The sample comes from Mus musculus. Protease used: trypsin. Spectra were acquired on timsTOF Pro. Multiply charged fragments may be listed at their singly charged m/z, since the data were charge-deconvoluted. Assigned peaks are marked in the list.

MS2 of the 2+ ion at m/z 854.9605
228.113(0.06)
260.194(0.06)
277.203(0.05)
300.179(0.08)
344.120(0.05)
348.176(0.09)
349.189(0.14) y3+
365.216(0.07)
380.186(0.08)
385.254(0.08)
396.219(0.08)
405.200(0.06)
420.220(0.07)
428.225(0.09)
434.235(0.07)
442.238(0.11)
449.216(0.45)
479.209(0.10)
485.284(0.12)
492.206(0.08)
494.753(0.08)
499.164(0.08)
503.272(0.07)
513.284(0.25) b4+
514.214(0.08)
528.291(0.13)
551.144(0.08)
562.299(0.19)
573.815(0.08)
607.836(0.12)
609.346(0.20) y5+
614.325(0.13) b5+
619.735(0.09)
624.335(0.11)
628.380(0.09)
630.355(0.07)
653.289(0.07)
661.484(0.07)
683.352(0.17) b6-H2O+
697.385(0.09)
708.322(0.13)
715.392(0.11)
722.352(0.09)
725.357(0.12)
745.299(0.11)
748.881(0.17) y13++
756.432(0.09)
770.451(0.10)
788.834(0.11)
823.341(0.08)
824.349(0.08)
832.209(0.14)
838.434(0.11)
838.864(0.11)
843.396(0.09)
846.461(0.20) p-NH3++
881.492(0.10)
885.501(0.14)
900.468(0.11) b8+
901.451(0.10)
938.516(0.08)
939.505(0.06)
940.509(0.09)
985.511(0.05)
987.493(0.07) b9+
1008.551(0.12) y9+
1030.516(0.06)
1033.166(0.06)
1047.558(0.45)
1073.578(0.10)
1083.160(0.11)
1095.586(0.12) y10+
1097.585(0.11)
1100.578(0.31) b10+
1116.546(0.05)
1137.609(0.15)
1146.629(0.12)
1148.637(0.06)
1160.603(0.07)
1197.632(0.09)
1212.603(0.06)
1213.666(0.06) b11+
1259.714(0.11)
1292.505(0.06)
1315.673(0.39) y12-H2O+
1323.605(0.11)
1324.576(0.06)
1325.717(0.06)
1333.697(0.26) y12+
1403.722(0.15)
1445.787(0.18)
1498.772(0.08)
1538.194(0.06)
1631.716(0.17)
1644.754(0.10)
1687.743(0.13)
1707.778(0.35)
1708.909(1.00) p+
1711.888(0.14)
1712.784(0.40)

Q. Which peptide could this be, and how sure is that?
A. VIYHTSAQSILFMAK
ID confidence: 0.99

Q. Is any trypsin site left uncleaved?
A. There are none.

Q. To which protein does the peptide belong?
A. Serine protease inhibitor A3K (Serpina3k, P07759), residues 399 to 413.